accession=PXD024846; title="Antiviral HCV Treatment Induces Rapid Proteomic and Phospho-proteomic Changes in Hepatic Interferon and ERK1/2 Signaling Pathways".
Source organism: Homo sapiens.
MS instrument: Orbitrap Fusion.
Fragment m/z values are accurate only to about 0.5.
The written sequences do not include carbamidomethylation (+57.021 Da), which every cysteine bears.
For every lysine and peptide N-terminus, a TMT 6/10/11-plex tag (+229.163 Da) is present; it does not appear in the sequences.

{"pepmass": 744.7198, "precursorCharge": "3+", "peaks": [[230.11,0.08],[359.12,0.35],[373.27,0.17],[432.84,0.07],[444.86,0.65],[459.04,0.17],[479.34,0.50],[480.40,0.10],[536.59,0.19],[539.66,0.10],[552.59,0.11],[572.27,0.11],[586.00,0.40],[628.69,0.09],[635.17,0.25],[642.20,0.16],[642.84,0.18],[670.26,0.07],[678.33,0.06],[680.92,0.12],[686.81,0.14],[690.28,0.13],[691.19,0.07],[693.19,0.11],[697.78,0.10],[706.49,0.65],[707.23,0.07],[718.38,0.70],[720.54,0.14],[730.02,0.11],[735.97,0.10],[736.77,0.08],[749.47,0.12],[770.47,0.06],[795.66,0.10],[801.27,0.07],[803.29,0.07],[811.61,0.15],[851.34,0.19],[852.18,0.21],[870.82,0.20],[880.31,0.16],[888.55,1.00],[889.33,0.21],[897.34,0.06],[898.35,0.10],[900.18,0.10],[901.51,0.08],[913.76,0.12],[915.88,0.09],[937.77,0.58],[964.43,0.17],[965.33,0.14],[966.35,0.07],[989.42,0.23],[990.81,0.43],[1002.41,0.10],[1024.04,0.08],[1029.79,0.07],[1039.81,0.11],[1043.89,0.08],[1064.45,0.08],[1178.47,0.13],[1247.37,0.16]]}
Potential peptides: {"KWDS(ph)NVIETFDIAR": "99%"}
Modified residues: phosphorylation on S4 | Intensity explained: 35% | Cleavages seen: 6 of 13 | Order not fixed by the main ion series: K1-D3, S4-V6, E8-F10, I12-A13
Peak identities: [(888.55, "b3 or b11-H3PO4²⁺"), (444.86, "b3²⁺"), (937.77, "b11²⁺"), (479.34, "b4-H3PO4²⁺"), (586.00, "b6-H3PO4²⁺"), (359.12, "y3"), (851.34, "y7"), (964.43, "y8"), (880.31, "b10²⁺"), (707.23, "b8-H3PO4²⁺"), (1029.79, "b13²⁺")]